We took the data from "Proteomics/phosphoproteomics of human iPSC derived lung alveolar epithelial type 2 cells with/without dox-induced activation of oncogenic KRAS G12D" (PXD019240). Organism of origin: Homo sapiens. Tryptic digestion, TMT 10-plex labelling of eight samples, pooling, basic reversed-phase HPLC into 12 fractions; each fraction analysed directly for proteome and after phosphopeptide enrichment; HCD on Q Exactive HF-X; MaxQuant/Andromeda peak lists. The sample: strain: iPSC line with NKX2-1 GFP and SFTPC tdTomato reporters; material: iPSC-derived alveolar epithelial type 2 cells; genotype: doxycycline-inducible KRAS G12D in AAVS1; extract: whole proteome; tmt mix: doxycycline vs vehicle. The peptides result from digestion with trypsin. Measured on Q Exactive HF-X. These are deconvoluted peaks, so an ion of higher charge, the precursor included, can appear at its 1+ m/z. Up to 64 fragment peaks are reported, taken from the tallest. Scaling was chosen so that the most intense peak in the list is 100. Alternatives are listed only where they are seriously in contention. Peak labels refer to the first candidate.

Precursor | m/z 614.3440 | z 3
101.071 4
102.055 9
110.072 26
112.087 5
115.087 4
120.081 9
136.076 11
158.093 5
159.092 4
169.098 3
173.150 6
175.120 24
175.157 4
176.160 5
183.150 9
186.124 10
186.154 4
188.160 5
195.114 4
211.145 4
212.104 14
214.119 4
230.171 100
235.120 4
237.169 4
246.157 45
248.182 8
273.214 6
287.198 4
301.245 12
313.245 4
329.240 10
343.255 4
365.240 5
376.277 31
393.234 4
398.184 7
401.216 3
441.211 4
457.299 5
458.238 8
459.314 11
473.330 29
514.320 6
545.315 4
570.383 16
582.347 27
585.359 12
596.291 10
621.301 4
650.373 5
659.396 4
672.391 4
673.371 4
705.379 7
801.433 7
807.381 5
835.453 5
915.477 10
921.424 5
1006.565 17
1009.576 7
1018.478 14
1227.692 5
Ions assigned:
  230.17 cleaved tag
  376.28 y1
  473.33 y2
  570.38 y3
  585.36 b5
  915.48 b8
  102.06 imm E
  801.43 b7
  514.32 b4
  457.30 b3
  672.39 b6
  237.17 y2++
Assignment: [TMT6plex]-GGIGASENLENPPK[TMT6plex] (prob. 0.99)
Calculated monoisotopic mass: 1840.0096 Da
Share of listed intensity explained: 35%
Cleavages seen: 9 of 13
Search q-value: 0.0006
Protein: Protein transport protein Sec16A (SEC16A, O15027)
Protein positions: 783-796